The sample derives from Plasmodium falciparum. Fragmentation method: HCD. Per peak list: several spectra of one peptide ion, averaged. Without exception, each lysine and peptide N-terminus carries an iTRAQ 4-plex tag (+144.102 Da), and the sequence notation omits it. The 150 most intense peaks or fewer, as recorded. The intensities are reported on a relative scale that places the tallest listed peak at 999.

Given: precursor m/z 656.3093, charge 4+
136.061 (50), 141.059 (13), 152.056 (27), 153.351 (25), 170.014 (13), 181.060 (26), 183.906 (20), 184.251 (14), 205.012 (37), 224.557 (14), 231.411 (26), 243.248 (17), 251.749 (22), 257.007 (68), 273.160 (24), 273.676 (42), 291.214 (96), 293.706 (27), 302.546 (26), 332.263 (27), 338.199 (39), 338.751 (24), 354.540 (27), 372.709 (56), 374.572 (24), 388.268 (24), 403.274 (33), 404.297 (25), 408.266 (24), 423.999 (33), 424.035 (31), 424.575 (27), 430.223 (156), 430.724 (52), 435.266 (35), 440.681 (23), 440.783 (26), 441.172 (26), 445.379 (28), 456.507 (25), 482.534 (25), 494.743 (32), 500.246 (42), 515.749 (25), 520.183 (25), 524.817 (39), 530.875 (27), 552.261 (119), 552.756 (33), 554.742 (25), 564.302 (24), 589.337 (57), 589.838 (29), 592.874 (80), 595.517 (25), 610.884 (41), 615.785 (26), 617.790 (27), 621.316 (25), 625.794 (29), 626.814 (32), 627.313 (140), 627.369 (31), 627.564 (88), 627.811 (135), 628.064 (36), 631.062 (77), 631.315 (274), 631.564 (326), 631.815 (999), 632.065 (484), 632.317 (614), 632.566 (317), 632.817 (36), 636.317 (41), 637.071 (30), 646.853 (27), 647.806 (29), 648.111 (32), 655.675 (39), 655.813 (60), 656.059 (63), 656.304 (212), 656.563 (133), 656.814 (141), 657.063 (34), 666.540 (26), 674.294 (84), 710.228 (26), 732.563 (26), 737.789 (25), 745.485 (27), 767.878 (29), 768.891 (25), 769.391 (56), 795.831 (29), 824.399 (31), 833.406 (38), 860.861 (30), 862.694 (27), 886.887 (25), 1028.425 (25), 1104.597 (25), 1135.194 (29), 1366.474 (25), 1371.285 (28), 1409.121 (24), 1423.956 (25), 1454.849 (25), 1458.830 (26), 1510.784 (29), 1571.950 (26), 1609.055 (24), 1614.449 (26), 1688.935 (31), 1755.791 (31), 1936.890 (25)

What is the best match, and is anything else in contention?
KEES(ph)DEDEDENEEKLK (99%)

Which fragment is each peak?
b2++ = 273.68; y1 = 291.21; b3++ = 338.20; y3++ = 338.75; b4-H3PO4++ = 372.71; y4++ = 403.27; y2 = 404.30; b5-H3PO4++ = 430.22; b5-H3PO4++ M+1 = 430.72; b6-H3PO4++ = 494.74; y6++ = 524.82; b7-H3PO4++ = 552.26; b7-H3PO4++ M+1 = 552.76; y7++ = 589.34; y7++ M+1 = 589.84; precursor-H3PO4++++ = 631.82; precursor-H3PO4++++ M+1 = 632.07; precursor-H3PO4++++ M+2 = 632.32; precursor-H3PO4++++ M+3 = 632.57; y8++ = 646.85; precursor++++ = 656.30; precursor++++ M+1 = 656.56; precursor++++ M+2 = 656.81; precursor++++ M+3 = 657.06; b9-H3PO4++ = 674.29; b11-H3PO4++ = 795.83; y11++ = 833.41

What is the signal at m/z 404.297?
The peak at m/z 404.297 belongs to y2, i.e. the last 2 residues (LK), charge 1+.